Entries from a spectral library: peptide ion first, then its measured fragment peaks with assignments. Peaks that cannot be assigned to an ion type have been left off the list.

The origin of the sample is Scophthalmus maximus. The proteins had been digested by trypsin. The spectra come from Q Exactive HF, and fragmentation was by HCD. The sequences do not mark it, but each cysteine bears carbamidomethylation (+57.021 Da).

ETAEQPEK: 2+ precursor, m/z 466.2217
(129.102, 309) <y1-18>
(130.086, 122) <y1-17>
(147.113, 273) <y1>
(203.103, 106) <a2>
(213.087, 242) <b2-18>
(258.143, 76) <y2-18>
(276.157, 83) <y2>
(284.125, 106) <b3-18>
(373.209, 999) <y3>
(413.169, 92) <b4-18>
(483.255, 112) <y4-18>
(484.244, 241) <y4-17>
(501.268, 160) <y4>
(612.301, 132) <y5-18>
(613.292, 75) <y5-17>
(630.319, 262) <y5>
(683.333, 96) <y6-18>
(701.350, 584) <y6>
(802.398, 93) <y7>
Reliability: 99%

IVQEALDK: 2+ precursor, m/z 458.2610
(129.102, 94) <y1-18>
(130.086, 48) <y1-17>
(147.113, 120) <y1>
(185.165, 999) <a2>
(200.139, 72) <internal VQ-28>
(201.123, 37) <internal LD-28>
(213.160, 289) <b2>
(228.135, 229) <internal VQ>
(229.116, 40) <internal LD>
(262.140, 169) <y2>
(329.146, 66) <internal QEA>
(341.218, 36) <b3>
(343.180, 74) <y6-18^2+>
(352.185, 45) <y6^2+>
(375.224, 91) <y3>
(446.261, 146) <y4>
(575.304, 208) <y5>
(685.352, 173) <y6-18>
(686.334, 525) <y6-17>
(703.362, 770) <y6>
(802.429, 450) <y7>
Reliability: 99%

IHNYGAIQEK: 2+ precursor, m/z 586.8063
(110.071, 913) <H immonium>
(129.102, 159) <y1-18>
(130.086, 53) <y1-17>
(136.076, 113) <Y immonium>
(147.113, 184) <y1>
(223.155, 180) <a2>
(251.150, 799) <b2>
(252.110, 108) <internal HN>
(258.144, 101) <y2-18>
(276.156, 95) <y2>
(365.193, 170) <b3>
(386.202, 84) <y3-18>
(387.189, 88) <y3-17>
(404.212, 107) <y3>
(406.171, 71) <internal NYGA>
(517.297, 95) <y4>
(521.255, 63) <y9-18^2+>
(521.752, 118) <y9-17^2+>
(530.264, 975) <y9^2+>
(645.356, 214) <y6>
(656.311, 148) <b6>
(769.398, 87) <b7>
(808.420, 339) <y7>
(905.437, 117) <y8-17>
(922.464, 999) <y8>
Reliability: 99%